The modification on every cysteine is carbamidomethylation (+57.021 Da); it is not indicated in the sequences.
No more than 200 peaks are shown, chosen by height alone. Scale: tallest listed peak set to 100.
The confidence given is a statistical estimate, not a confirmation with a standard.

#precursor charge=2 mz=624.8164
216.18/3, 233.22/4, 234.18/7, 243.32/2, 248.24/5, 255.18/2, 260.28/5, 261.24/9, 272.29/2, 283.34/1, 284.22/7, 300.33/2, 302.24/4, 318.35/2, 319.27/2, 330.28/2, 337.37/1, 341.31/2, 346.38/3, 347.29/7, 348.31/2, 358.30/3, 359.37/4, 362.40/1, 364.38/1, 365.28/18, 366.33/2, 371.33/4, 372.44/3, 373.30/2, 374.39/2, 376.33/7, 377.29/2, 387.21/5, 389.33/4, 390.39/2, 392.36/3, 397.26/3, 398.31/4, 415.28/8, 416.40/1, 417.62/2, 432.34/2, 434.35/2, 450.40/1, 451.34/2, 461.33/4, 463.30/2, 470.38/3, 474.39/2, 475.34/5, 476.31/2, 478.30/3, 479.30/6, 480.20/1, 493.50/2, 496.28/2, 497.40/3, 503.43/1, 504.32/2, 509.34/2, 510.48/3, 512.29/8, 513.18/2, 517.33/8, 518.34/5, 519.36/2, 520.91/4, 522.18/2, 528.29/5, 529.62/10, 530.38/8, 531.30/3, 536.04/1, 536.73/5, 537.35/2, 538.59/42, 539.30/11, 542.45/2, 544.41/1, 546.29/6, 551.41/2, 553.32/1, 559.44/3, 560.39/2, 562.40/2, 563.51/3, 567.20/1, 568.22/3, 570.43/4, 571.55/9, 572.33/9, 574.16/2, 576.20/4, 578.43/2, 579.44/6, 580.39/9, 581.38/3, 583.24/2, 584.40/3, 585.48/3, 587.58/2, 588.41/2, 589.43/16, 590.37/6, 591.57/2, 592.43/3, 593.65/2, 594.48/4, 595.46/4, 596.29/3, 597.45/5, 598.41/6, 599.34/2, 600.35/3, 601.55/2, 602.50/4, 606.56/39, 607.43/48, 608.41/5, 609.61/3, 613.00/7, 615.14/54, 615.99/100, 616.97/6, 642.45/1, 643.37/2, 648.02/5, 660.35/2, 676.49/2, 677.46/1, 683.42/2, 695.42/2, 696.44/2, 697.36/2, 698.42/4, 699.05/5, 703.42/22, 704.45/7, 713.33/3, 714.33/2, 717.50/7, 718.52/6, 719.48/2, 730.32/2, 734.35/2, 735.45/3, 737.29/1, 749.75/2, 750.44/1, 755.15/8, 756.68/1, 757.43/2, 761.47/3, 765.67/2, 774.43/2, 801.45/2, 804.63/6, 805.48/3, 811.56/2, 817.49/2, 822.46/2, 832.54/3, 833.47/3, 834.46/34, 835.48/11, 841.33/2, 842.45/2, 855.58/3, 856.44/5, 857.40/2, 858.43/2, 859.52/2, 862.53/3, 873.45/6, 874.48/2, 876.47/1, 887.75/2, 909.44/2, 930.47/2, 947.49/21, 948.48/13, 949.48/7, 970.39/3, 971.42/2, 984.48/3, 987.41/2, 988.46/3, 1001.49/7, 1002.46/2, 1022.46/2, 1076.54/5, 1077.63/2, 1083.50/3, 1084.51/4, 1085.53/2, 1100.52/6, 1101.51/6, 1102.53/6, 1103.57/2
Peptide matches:
#1 ATEIMNNVQTK	secure
Modifications: none; Molecular formula: C51H89N15O19S; Precursor mass error: +0.2 ppm; From protein: ATP-binding cassette sub-family A member 3 (CGI_10027950, K1QRI0); Position in protein: 83-93; Observed mass: 1247.618 Da; Order taken from the database: A1-T2, T10-K11
Annotation: 615.99 -> parent-H2O 2+; 538.59 -> y9 2+; 834.46 -> y7; 703.42 -> y6; 947.49 -> y8; 589.43 -> y5 or y10 2+; 948.48 -> y8 13C; 835.48 -> y7 13C; 580.39 -> y10-H2O 2+; 415.28 -> b4; 284.22 -> b3-H2O; 1001.49 -> b9; 376.33 -> y3; 704.45 -> y6 13C; 546.29 -> b5; 873.45 -> b8; 1076.54 -> y9; 475.34 -> y4; 248.24 -> y2; 528.29 -> b5-H2O; 856.44 -> b8-NH3; 1084.51 -> b10-H2O; 302.24 -> b3; 984.48 -> b9-NH3; 397.26 -> b4-H2O; 660.35 -> b6; 476.31 -> y4 13C; 1002.46 -> b9 13C; 774.43 -> b7; 857.40 -> b8-NH3 13C; 1077.63 -> y9 13C; 874.48 -> b8 13C; 377.29 -> y3 13C; 416.40 -> b4 13C

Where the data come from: Biological source: Magallana gigas. Experimental condition: material: gill mitochondria; extract: phosphoprotein-enriched mitochondrial proteins. Proteins were digested with trypsin. MS2 resolution: low (0.5 m/z tolerance).